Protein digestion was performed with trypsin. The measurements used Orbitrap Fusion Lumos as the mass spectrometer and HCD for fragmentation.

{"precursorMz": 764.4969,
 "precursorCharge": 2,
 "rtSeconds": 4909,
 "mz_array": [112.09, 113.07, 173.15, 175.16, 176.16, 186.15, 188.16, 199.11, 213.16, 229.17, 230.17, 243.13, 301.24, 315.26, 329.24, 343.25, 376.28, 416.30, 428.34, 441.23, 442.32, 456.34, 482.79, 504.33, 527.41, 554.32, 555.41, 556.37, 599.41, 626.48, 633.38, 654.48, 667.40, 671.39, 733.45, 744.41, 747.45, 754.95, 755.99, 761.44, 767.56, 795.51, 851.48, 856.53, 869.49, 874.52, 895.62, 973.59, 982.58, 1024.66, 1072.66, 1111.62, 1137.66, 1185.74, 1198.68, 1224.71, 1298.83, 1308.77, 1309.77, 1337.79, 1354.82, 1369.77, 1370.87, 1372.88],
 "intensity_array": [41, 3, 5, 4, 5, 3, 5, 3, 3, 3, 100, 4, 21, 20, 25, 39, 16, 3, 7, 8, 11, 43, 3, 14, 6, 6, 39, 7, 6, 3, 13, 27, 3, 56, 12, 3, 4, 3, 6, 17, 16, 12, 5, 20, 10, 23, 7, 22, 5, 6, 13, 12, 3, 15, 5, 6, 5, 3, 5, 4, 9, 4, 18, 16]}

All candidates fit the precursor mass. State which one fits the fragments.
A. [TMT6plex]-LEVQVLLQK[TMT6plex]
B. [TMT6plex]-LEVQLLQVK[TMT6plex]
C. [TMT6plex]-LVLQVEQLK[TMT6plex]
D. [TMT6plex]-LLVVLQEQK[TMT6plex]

Candidate D. Matched b and y ions by option: 5 for A, 3 for B, 6 for C and 15 for D.

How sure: 99%
Fragment annotation: internal-LV at 213.16, cleaved tag at 230.17, a1 at 315.26, b1 at 343.25, y1 at 376.28, a2 at 428.34, b2 at 456.34, y2 at 504.33, a3 at 527.41, b3 at 555.41, a4 at 626.48, y3 at 633.38, b4 at 654.48, y4-NH3 at 744.41, prec-NH3++ at 755.99, y4 at 761.44, b5 at 767.56, y5 at 874.52, b6 at 895.62, y6 at 973.59, b7 at 1024.66, y7 at 1072.66, y8 at 1185.74